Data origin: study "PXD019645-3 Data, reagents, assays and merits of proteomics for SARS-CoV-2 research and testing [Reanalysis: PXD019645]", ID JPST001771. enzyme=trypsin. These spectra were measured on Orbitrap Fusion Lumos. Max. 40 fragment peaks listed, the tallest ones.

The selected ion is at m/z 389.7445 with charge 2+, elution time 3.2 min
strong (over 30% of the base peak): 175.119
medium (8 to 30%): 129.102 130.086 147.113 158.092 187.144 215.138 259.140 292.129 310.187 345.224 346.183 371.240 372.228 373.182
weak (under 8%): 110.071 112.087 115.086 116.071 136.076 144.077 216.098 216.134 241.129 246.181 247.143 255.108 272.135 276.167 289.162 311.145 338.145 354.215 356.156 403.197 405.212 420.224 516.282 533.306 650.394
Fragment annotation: 147.113: y1; 246.181: y2; 216.134: b2; 533.306: b5; 129.102: y1-H2O; 130.086: y1-NH3; 516.282: b5-NH3
Assignment: KSFLGVK
ID confidence: 0.70
Not ruled out: KSFIGVK 0.15
Mass alone cannot separate the I and L versions.
Precursor neutral mass: 777.474 Da